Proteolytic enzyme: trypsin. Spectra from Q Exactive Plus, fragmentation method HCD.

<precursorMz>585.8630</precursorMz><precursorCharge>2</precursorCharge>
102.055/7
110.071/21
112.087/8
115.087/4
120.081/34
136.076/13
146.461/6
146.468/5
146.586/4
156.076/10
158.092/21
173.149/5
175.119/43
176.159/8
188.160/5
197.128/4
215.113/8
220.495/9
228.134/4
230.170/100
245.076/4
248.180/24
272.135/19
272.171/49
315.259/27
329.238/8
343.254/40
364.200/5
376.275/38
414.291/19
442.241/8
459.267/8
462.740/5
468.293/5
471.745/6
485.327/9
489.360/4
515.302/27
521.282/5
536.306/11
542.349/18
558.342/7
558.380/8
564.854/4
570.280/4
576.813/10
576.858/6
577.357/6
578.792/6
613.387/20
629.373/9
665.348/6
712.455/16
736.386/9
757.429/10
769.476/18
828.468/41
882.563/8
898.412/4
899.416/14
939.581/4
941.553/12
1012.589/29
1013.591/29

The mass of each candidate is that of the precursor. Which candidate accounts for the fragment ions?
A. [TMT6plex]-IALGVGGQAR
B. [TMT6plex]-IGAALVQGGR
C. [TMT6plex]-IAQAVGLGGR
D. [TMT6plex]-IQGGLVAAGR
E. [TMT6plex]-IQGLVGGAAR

Candidate C. In terms of matched b and y ions, the counts are 5 for A, 7 for B, 13 for C, 4 for D and 3 for E.

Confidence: 99%
Assigned peaks: 112.087 -> imm R-NH3, 158.092 -> y1-NH3, 175.119 -> y1, 215.113 -> y2-NH3, 228.134 -> int(AVG), 230.170 -> whole tag, 272.135 -> y3-NH3, 315.259 -> a1, 343.254 -> b1, 414.291 -> b2, 442.241 -> y5-NH3, 459.267 -> y5, 542.349 -> b3, 576.858 -> parent-H2O^2, 577.357 -> parent-H2O^2+i, 613.387 -> b4, 629.373 -> y7, 712.455 -> b5, 757.429 -> y8, 769.476 -> b6, 828.468 -> y9, 882.563 -> b7, 939.581 -> b8